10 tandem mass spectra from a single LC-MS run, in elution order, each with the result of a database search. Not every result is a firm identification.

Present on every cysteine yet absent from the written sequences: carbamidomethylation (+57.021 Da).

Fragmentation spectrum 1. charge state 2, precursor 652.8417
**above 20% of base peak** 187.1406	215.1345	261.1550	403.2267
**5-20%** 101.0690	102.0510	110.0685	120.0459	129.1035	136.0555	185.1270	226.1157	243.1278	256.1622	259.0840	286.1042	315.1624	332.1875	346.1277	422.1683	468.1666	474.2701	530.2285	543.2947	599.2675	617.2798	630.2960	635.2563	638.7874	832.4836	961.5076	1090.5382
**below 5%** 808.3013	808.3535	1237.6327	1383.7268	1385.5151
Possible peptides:
* TLEESSALAAANK 0.99
PTMs: none; Matched intensity: 59%; Bond coverage: 7 of 12
Peaks accounted for:
ion	m/z
y1-H2O	129.1035
int. AL	185.1270
a2	187.1406
b2	215.1345
int. ALA	256.1622
y2	261.1550
y3-NH3	315.1624
y3	332.1875
int. EES	346.1277
y4	403.2267
y5	474.2701
y9	832.4836
y10	961.5076
y11	1090.5382

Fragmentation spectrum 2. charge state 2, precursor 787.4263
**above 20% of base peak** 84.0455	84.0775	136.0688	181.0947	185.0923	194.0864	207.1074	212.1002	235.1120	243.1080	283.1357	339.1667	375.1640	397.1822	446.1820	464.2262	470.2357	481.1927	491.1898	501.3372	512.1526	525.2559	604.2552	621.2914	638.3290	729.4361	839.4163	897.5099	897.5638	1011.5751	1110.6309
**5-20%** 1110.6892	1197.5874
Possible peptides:
* AYQTVNPANNQLIK 0.90
PTMs: none; Matched intensity: 43%; Bond coverage: 6 of 13
Peaks accounted for:
ion	m/z
Imm-Q-NH3	84.0455
a2	207.1074
b2	235.1120
int. NPAN	397.1822
b4	464.2262
int. NNQL	470.2357
y4	501.3372
int. PANNQ	525.2559
int. PANNQL	638.3290
y6	729.4361
y8	897.5099
y9	1011.5751
y10	1110.6309

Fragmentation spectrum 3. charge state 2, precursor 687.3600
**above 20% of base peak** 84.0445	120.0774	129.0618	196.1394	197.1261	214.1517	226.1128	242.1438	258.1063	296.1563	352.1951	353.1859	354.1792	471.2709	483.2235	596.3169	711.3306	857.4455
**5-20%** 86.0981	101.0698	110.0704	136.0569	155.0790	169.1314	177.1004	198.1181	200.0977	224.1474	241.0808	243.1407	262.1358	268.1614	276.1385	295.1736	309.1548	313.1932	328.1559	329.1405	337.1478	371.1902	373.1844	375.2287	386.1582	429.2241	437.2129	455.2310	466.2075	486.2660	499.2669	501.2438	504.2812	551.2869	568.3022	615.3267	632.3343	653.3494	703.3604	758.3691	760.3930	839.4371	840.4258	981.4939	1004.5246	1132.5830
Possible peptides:
* QIAGFPGAQEIDK 0.99
PTMs: none; Matched intensity: 56%; Bond coverage: 10 of 12
Peaks accounted for:
ion	m/z
Imm-E-H2O	84.0445
Imm-L/I	86.0981
a1	101.0698
a2	214.1517
b2-H2O	224.1474
b2	242.1438
int. EI	243.1407
y2	262.1358
int. AGF	276.1385
b3-H2O	295.1736
b3-NH3	296.1563
b3	313.1932
y6 2+	352.1951
b4-NH3	353.1859
int. PGAQ	354.1792
y3	375.2287
y8 2+	429.2241
int. PGAQE	483.2235
y4-H2O	486.2660
b5-H2O	499.2669
y4	504.2812
b6-H2O	596.3169
y5-NH3	615.3267
y5	632.3343
b7-H2O	653.3494
y6	703.3604
y7	760.3930
y8-H2O	839.4371
y8-NH3	840.4258
y8	857.4455
b10-H2O	981.4939
y9	1004.5246
y11	1132.5830

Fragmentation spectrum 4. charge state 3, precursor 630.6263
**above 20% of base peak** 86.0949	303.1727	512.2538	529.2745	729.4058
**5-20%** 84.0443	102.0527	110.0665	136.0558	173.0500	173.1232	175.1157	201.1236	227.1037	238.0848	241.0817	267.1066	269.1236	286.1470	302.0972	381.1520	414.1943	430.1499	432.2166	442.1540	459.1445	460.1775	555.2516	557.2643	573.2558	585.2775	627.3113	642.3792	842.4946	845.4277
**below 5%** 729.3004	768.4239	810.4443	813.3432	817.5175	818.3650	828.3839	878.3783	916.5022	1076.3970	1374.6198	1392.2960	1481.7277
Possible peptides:
* DGETGIEEGCLSIPEQR 0.99
PTMs: only the fixed ones; Matched intensity: 70%; Bond coverage: 11 of 16
Peaks accounted for:
ion	m/z
Imm-E-H2O	84.0443
Imm-L/I	86.0949
Imm-E	102.0527
b2	173.0500
y1	175.1157
int. LS	201.1236
int. PE	227.1037
y2-NH3	286.1470
b3	302.0972
y2	303.1727
y3-H2O	414.1943
y3	432.2166
b5-H2O	442.1540
b5	460.1775
y4-NH3	512.2538
y4	529.2745
b6-H2O	555.2516
b6	573.2558
y5	642.3792
y6	729.4058
b8-H2O	813.3432
y7	842.4946

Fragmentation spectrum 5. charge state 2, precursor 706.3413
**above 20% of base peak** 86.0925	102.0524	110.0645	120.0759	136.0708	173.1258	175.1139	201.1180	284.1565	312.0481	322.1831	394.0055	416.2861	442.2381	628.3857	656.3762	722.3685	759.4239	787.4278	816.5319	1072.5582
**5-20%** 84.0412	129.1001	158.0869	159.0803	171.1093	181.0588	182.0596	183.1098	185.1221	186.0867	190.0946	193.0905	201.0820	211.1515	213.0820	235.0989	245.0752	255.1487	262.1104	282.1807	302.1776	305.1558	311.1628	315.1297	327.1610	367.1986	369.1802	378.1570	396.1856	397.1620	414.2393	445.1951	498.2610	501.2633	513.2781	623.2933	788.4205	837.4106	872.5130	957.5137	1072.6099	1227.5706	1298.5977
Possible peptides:
* IAENFDVWDFR 0.99
PTMs: none; Matched intensity: 20%; Bond coverage: 7 of 10
Peaks accounted for:
ion	m/z
Imm-E	102.0524
y1-NH3	158.0869
y1	175.1139
b2	185.1221
y2-NH3	305.1558
y2	322.1831
y4	623.2933
y5	722.3685
y6	837.4106
y9	1227.5706
y10	1298.5977

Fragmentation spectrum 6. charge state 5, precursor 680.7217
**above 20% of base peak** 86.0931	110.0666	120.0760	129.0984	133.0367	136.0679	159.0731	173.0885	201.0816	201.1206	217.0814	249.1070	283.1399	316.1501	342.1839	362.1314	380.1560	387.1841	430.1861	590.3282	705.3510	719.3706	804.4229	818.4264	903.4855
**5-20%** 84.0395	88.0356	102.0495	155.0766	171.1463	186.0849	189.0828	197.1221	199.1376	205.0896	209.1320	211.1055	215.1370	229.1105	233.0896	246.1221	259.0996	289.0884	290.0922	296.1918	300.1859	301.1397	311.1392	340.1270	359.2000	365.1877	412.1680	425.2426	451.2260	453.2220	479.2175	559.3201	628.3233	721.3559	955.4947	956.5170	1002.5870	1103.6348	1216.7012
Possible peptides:
* DACQYISDHLADSHFDIASVAQHVCLSPSR 0.60
Peaks accounted for:
ion	m/z
a2	159.0731
y3-NH3	342.1839
y3	359.2000
y5	559.3201
y6	719.3706
y7	818.4264
y8	955.4947

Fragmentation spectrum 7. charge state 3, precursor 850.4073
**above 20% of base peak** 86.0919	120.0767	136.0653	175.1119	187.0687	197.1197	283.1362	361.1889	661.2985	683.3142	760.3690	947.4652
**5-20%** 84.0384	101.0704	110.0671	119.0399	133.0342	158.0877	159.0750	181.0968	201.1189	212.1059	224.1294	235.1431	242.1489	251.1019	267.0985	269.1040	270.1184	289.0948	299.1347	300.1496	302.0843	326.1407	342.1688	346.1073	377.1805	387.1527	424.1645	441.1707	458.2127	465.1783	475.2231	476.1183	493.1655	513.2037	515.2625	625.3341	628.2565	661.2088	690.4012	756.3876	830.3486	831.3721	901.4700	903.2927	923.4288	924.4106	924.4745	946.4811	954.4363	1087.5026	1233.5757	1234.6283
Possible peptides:
* QLLCQGM[+15.9949]VLADAFYYVGENGER 0.90
PTMs: oxidation on M7; Matched intensity: 30%; Bond coverage: 9 of 21
Peaks accounted for:
ion	m/z
a1	101.0704
y1-NH3	158.0877
y3 2+	181.0968
b2	242.1489
y3	361.1889
y4-NH3	458.2127
y4	475.2231
int. CQGM[+15.9949]	493.1655
b4	515.2625
b5-H2O	625.3341
y6	661.2985
b6-NH3	683.3142
y7	760.3690
b7-NH3	830.3486
y8	923.4288
b8	946.4811
y10	1233.5757

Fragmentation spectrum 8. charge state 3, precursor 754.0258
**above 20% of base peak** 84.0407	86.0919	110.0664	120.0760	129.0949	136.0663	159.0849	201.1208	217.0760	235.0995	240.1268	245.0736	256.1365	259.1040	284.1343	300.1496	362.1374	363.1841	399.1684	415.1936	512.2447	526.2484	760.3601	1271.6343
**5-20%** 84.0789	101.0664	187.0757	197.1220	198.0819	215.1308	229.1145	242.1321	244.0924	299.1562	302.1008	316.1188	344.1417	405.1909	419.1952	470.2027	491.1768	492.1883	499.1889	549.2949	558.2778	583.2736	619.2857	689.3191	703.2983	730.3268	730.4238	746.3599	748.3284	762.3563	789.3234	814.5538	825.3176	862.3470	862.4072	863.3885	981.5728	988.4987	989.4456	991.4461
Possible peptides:
* AEFGVDELQPWDIAYYSEK 0.99
PTMs: none; Matched intensity: 16%; Bond coverage: 9 of 18
Peaks accounted for:
ion	m/z
y3	363.1841
b4	405.1909
y4	526.2484
b6	619.2857
y5	689.3191
b7-H2O	730.3268
b7	748.3284
y6	760.3601
y8	988.4987
b9	989.4456
y10	1271.6343

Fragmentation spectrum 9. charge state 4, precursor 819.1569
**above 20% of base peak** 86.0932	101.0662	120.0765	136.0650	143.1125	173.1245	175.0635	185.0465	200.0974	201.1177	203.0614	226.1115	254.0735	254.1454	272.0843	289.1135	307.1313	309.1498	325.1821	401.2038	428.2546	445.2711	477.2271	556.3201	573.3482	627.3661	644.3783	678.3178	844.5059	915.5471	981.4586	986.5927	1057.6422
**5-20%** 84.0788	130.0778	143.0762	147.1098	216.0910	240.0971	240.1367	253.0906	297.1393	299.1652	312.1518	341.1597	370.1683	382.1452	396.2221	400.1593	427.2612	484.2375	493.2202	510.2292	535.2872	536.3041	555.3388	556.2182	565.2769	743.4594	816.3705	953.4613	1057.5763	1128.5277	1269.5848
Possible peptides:
* DSSQPAGTVHDM[+15.9949]GVFASLDDAVAAATVAQQGLK 0.90
PTMs: oxidation on M12; Matched intensity: 33%; Bond coverage: 10 of 32
Peaks accounted for:
ion	m/z
y1	147.1098
b2	203.0614
b3-H2O	272.0843
b4-H2O	400.1593
y4-NH3	428.2546
y4	445.2711
y5-NH3	556.3201
y5	573.3482
y6-NH3	627.3661
y6	644.3783
y7	743.4594
y8	844.5059
y9	915.5471
y10	986.5927
y11	1057.5763

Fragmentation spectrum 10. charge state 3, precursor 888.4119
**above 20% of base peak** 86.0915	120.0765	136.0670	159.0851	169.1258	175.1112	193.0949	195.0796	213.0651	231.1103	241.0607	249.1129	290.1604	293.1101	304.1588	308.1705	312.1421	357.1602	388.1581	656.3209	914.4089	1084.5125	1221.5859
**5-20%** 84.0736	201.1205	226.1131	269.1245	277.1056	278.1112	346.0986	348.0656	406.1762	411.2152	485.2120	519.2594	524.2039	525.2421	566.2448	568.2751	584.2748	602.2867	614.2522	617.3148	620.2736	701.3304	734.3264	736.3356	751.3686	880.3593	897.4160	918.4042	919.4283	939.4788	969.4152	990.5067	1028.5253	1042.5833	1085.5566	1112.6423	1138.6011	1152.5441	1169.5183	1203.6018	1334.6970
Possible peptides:
* CPVAGYEFEEFIHGIYNAFDER 0.90
PTMs: only the fixed ones; Matched intensity: 29%; Bond coverage: 10 of 21
Peaks accounted for:
ion	m/z
y2	304.1588
int. IHG	308.1705
b3	357.1602
b5	485.2120
y4	566.2448
y10-H2O 2+	602.2867
y5-NH3	620.2736
y6-NH3	734.3264
y6	751.3686
y7	914.4089
y9	1084.5125
y20 2+	1203.6018
y10	1221.5859
y11	1334.6970

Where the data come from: The digesting enzyme was trypsin.